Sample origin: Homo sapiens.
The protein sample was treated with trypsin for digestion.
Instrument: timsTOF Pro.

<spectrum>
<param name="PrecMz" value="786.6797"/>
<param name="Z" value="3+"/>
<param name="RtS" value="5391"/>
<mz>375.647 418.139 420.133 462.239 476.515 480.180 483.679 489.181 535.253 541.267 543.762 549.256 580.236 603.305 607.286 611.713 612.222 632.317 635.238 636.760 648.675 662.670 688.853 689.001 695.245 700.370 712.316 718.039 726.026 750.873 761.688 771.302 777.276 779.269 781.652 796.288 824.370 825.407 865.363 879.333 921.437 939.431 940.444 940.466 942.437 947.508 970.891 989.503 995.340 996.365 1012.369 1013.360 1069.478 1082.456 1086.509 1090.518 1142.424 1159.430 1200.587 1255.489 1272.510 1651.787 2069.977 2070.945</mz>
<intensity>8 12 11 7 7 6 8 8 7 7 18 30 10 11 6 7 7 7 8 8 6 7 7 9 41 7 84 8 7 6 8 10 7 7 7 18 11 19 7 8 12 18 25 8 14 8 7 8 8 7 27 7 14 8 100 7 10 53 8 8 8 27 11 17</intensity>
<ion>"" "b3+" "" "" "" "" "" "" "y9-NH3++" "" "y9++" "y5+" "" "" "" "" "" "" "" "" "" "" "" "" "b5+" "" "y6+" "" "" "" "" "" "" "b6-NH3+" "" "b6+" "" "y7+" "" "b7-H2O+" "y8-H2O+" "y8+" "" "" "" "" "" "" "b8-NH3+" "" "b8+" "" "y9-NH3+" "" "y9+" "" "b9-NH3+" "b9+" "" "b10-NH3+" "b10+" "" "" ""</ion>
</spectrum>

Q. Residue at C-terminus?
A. Lysine [K].

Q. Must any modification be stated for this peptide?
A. Yes, it carries propionamide on C1.

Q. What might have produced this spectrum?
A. C(+71.04)NENYTTDFIFNLYSEEGK (99%)

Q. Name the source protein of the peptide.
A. ATP-dependent 6-phosphofructokinase, muscle type (PFKM, P08237), residues 631 to 649.

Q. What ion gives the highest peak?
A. At m/z 1086.509: y9+, corresponding to the last 9 residues (FNLYSEEGK), charge 1+.